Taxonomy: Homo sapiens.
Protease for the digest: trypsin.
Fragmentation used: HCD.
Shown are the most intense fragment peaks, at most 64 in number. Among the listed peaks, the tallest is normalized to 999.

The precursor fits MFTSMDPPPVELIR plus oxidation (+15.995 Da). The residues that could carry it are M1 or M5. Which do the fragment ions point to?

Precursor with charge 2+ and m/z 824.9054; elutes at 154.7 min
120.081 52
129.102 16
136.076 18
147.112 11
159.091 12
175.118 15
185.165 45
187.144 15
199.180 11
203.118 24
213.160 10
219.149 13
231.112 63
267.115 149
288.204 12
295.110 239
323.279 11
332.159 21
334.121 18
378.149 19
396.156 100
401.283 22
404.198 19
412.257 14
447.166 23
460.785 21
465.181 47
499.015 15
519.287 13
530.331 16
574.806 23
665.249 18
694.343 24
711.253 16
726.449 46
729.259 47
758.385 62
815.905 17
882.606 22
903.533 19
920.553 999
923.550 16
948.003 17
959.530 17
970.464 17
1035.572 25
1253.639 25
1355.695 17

Evidence: b2+ at 295.110, b3+ at 396.156 and y11+ at 1253.639. Fits M1. Does not fit M5. Result: site M1, M[Oxidation]FTSMDPPPVELIR.

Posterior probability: 99%
Assignments: 920.553: y8+ | 295.110: b2+ | 267.115: a2+ | 396.156: b3+ | 231.112: b2-CH4SO+ | 120.081: F immonium | 729.259: b6+ | 465.181: b4-H2O+ | 726.449: y6+ | 1035.572: y9+ | 1253.639: y11+ | 574.806: y10-H2O++ | 401.283: y3+ | 332.159: b3-CH4SO+ | 460.785: y8++ | 378.149: b3-H2O+ | 903.533: y8-NH3+ | 815.905: prec-H2O++ | 711.253: b6-H2O+ | 530.331: y4+ | 175.118: y1+ | 412.257: y7++ | 288.204: y2+